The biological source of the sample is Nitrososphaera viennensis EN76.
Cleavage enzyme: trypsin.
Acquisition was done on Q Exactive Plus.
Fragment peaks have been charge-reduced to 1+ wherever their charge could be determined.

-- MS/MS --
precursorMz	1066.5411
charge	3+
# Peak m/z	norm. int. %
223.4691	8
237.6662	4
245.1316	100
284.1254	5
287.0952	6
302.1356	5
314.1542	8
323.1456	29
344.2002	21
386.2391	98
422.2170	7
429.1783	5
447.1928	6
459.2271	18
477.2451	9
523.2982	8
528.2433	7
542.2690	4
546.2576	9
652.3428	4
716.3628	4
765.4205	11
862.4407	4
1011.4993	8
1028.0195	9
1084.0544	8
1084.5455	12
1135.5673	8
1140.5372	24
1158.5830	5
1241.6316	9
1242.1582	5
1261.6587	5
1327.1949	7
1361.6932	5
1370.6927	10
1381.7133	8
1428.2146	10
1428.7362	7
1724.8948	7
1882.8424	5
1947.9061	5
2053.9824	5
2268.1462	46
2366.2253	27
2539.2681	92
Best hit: MLVDSLGDVTITNDGATILKEMDIEHPAAK (prob. 0.99)
Mods: none
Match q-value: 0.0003
From protein: Archaeal thermosome (ths3, A0A060HRT5)
Position in protein: 4-33
Species: Nitrososphaera viennensis
Stretches of unproven order: M1-L2, D8-V9, I11-I18, L19-K20, M22-D23, P27-K30
Annotation: b2 (245.1316); int VDS-H2O (284.1254); int VDS (302.1356); b3 (344.2002); y4 (386.2391); b4 (459.2271); int IEHP (477.2451); y5 (523.2982); b5-H2O (528.2433); b5 (546.2576); y6 (652.3428); b7 (716.3628); y7 (765.4205); y9 (1011.4993); y20++ (1084.0544); y10 (1140.5372); y23++ (1241.6316); y26-NH3++ (1361.6932); y12 (1381.7133); y21 (2268.1462); y24 (2539.2681)